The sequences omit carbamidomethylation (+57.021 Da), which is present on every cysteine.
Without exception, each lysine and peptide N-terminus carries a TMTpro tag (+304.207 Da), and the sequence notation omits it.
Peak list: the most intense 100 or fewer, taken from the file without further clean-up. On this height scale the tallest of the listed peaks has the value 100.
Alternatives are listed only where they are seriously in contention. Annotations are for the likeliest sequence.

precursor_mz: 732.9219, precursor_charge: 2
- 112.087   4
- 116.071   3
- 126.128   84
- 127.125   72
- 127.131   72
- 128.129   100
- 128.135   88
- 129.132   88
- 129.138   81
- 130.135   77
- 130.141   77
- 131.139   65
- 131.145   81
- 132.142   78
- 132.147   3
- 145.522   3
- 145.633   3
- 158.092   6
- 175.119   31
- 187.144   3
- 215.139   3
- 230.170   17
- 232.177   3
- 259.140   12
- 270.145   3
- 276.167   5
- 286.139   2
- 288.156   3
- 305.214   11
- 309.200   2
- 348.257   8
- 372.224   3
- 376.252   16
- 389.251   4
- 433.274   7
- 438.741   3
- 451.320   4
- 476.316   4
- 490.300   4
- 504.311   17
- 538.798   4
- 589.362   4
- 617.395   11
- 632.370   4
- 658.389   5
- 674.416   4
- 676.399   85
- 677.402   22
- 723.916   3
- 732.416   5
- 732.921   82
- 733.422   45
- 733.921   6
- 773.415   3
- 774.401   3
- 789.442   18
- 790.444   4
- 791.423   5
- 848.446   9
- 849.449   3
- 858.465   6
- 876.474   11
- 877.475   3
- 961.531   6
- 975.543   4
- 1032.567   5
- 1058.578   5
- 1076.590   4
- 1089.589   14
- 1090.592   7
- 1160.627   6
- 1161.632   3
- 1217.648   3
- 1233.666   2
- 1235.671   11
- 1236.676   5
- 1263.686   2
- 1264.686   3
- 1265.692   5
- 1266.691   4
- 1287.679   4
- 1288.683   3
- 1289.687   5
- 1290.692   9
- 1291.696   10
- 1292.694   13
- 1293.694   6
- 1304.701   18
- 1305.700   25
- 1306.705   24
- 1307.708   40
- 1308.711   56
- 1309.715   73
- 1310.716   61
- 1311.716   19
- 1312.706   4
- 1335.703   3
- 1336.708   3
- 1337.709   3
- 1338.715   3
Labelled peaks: y1 +R 175.119, y2 +T 276.167, y3 +I 389.251, y4 +T 490.300, y5 +V 589.362, y6 +S 676.399, y7 +D 791.423, y8 +G 848.446, y9 +L 961.531, y10 +A 1032.567, y11 +G 1089.589, b1 +A 376.252, b2 +G 433.274, b3 +A 504.311, b4 +L 617.395, b5 +G 674.416, b6 +D 789.442, b7 +S 876.474, b8 +V 975.543, b9 +T 1076.590, y1-NH3 158.092, y2-NH3 259.140, y3-NH3 372.224, y6-H2O 658.389, y7-H2O 773.415, y7-NH3 774.401, b7-H2O 858.465, b9-H2O 1058.578, a1 348.257, a3 476.316, precursor-H2O++ 723.916, precursor++ 732.921, internal-TI-CO 187.144, internal-TI 215.139, internal-SVT-H2O 270.145, internal-LGD 286.139, internal-SVT 288.156, imm R-NH3 112.087, whole tag 305.214, reporter ion 126.128, reporter ion 127.125, reporter ion 127.131, reporter ion 128.129, reporter ion 128.135, reporter ion 129.132, reporter ion 129.138, reporter ion 130.135, reporter ion 130.141, reporter ion 131.139, reporter ion 131.145, reporter ion 132.142, reporter ion 132.147, y6 isotope 677.402, precursor++ isotope 733.422, precursor++ 2nd isotope 733.921, b6 isotope 790.444, y8 isotope 849.449, b7 isotope 877.475, y11 isotope 1090.592
Sequences that fit: {"AGALGDSVTITR": 0.99}
PTMs: only the fixed ones; Elemental formula: C56[13C]7H110N16[15N]2O21; Share of listed intensity explained: 76%; Cleavages seen: 11 of 11; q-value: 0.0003; Precursor neutral mass: 1463.829 Da

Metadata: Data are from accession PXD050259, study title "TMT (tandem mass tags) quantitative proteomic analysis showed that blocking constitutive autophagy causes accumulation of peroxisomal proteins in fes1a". Origin (species): Arabidopsis thaliana. Experimental condition: material: seedlings; medium: MS solid medium. The peptides result from digestion with trypsin. Instrument = Q Exactive HF; fragmentation = HCD.